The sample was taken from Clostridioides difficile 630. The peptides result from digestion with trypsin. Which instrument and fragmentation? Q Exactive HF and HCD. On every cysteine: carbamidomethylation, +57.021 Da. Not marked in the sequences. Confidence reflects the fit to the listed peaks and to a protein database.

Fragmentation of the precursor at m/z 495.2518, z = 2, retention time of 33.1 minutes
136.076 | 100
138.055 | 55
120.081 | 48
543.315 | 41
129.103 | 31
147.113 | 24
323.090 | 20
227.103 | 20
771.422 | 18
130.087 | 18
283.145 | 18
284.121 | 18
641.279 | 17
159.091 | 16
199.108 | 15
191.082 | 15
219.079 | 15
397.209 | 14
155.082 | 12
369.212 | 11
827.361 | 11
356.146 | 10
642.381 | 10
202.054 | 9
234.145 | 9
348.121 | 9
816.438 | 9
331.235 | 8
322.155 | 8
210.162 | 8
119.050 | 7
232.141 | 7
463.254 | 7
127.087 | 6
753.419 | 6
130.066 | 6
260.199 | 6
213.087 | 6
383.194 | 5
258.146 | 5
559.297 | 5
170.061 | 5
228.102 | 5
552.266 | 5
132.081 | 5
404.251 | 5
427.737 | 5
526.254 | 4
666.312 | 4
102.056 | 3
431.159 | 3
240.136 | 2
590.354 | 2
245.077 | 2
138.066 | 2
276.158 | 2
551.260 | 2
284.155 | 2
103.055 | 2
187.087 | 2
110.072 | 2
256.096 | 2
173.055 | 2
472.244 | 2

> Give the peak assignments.
147.113 y1 +K
260.199 y2 +I
331.235 y3 +A
543.315 y5 +PD
642.381 y6 +V
771.422 y7 +E
219.079 b2 +AM[+15.9949]
348.121 b3 +E
129.103 y1-H2O
130.087 y1-NH3
753.419 y7-H2O
155.082 b2-CH4SO
284.121 b3-CH4SO
383.194 b4-CH4SO
666.312 b7-CH4SO
191.082 a2
463.254 precursor-CH4SO^2+
102.056 E immonium

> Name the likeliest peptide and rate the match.
1) AM[+15.9949]EVPDAIK (firm, 99%)
Likely also present: YWDEYSK/2 at m/z 495.71, with y2 234.145, y3 397.209, y4 526.254, y5 641.279, y6 827.361